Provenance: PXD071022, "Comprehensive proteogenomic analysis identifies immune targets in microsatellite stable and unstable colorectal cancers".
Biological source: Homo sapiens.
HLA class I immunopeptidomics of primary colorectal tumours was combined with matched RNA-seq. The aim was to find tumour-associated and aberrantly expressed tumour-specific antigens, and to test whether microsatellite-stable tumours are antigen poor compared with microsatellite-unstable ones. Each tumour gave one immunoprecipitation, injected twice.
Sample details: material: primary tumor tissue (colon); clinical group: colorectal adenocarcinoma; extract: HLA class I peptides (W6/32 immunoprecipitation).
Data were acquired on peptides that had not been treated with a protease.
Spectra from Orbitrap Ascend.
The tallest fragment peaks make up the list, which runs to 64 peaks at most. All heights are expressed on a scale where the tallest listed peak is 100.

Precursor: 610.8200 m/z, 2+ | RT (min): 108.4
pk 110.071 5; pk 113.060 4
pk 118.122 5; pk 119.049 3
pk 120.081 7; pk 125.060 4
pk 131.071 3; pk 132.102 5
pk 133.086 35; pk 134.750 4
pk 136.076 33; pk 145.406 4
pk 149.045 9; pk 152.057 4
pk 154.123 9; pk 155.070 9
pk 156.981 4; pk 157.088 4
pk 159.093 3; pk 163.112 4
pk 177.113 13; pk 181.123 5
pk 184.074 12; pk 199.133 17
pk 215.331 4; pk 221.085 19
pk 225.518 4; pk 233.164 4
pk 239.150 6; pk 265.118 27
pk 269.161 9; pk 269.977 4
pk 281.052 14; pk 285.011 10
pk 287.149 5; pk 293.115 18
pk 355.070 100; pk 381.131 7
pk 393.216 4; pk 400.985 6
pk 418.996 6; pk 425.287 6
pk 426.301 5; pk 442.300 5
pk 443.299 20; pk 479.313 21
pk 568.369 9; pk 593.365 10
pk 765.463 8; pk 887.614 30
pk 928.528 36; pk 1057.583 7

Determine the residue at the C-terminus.
The residue is leucine or isoleucine (L/I).

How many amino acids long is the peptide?
Its length is 10 residues.

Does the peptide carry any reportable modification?
None to report.

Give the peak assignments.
{"y1": 132.102, "y2": 269.161, "y7": 765.463, "y8": 928.528, "b2": 293.115, "a2": 265.118, "imm. H": 110.071, "imm. Y": 136.076}

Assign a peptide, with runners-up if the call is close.
YEYGVLNIHL, very high

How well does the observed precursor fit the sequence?
theoretical_mz=610.8191; error=+1.4 ppm.

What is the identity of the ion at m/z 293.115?
The ion b2 gives the peak at m/z 293.115; it corresponds to the first 2 residues (YE), charge 1+.

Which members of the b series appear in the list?
b2.